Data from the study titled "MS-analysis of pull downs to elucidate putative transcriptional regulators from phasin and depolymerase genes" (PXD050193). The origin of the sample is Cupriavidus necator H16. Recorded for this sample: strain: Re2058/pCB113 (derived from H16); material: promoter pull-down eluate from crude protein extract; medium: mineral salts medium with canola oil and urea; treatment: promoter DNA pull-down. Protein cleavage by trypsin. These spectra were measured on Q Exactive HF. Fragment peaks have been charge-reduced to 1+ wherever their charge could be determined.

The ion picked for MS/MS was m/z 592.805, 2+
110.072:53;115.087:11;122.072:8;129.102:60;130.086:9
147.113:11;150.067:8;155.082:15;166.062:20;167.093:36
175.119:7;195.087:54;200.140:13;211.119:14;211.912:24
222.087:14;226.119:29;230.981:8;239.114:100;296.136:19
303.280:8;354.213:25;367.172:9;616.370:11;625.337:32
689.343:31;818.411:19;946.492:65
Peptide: THGASDAELRK [0.99]
Mods: none
Calculated monoisotopic mass: 1183.5945 Da
Cleavages seen: 5 of 10
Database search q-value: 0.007
Source protein: peptidylprolyl isomerase (H16_A1514, Q0KBH5)
Neutral mass: 1183.595 Da
Fragment annotation:
y(1) +K 147.113
y(5) 616.370
y(9) 946.492
b(2) +TH 239.114
b(3) +G 296.136
b(4) +A 367.172
y(1)-H2O 129.102
y(1)-NH3 130.086
a(2) 211.119
int(HG-CO) 167.093
int(HG) 195.087
imm H 110.072